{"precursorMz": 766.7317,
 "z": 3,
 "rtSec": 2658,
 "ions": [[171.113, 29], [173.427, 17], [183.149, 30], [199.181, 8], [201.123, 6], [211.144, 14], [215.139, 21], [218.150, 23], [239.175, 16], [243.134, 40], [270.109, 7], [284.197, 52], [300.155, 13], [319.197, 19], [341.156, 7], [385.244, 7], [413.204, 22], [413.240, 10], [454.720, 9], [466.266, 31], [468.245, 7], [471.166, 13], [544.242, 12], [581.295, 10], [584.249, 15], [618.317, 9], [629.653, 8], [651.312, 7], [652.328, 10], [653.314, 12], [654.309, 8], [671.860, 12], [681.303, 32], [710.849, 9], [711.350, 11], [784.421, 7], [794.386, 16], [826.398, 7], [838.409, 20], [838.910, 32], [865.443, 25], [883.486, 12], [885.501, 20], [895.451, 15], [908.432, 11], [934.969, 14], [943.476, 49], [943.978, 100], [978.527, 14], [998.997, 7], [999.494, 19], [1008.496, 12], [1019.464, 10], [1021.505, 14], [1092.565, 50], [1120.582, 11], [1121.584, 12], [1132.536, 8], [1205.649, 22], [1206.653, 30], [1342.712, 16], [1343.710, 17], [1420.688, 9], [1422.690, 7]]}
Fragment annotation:
- 218.15: y2
- 319.20: y3
- 466.27: y4
- 581.30: y5
- 652.33: y6
- 865.44: y8
- 978.53: y9
- 1092.57: y10
- 1205.65: y11
- 1342.71: y12
- 671.86: y12^2
- 838.41: y15^2
- 943.48: y17^2
- 171.11: b2
- 284.20: b3
- 413.24: b4
- 201.12: y2-17
- 934.97: y17-17^2
- 999.00: y18-18^2
- 999.49: y18-17^2
- 385.24: a4
- 413.20: internal PISD
- 471.17: internal SDMH
- 544.24: internal PISDM
- 681.30: internal PISDMH
- 838.91: y15^2 isotope
- 943.98: y17^2 isotope
- 1206.65: y11 isotope
- 1343.71: y12 isotope
Proposed peptide: GIIEPISDMHINLVNADFTAK
Est. probability: 99%
Formula: C102H164N26O32S
Calculated mass: 2297.1726 Da
Intensity explained: 62%
Cleavages seen: 14 of 20
From protein: D-3-phosphoglycerate dehydrogenase (BvPGDHa, A0A1Z4EAX3)
Protein positions: 456-476
Order taken from the database: G1-I2, P5-I6, S7-M9, V14-N15, A20-K21

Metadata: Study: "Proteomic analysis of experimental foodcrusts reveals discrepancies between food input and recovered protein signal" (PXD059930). The protein sample was treated with trypsin for digestion. Run on Orbitrap Fusion, fragmented with HCD.